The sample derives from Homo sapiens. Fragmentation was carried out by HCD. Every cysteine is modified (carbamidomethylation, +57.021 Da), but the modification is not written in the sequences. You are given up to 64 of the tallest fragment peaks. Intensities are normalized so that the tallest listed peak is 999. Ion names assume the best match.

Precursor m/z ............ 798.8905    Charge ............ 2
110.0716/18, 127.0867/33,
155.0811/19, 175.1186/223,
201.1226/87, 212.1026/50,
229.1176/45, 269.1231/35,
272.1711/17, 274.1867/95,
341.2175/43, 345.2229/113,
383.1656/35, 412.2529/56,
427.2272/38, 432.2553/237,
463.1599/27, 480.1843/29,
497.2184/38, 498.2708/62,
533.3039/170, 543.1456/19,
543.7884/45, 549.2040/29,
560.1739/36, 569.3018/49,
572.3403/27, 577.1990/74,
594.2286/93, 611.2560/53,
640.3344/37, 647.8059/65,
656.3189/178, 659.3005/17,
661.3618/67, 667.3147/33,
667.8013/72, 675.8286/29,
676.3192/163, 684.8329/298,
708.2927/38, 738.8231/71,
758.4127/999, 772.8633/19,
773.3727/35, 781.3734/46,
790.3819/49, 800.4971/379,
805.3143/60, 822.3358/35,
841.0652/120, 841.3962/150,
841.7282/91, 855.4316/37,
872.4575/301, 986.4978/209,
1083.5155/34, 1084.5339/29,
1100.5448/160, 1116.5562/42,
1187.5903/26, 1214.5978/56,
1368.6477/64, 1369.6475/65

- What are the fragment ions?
  175.1186 (y1) | 274.1867 (y2) | 345.2229 (y3) | 432.2553 (y4) | 533.3039 (y5) | 661.3618 (y6) | 758.4127 (y7) | 872.4575 (y8) | 986.4978 (y9) | 1100.5448 (y10) | 656.3189 (y12^2) | 1368.6477 (y13) | 684.8329 (y13^2) | 229.1176 (b2) | 855.4316 (y8-NH3) | 1083.5155 (y10-NH3) | 647.8059 (y12-NH3^2) | 675.8286 (y13-H2O^2) | 676.3192 (y13-NH3^2) | 708.2927 (b7-NH3) | 822.3358 (b8-NH3) | 201.1226 (a2) | 790.3819 (precursor-NH3^2) | 127.0867 (int. GP-CO) | 155.0811 (int. GP) | 212.1026 (int. PN) | 269.1231 (int. GPN) | 383.1656 (int. GPNN) | 1369.6475 (y13 isotope)

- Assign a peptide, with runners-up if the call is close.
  {"VEGPNNNNPQTSAVR": "99%"}

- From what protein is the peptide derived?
  General transcription factor II-I (GTF2I, P78347), residues 688 to 702.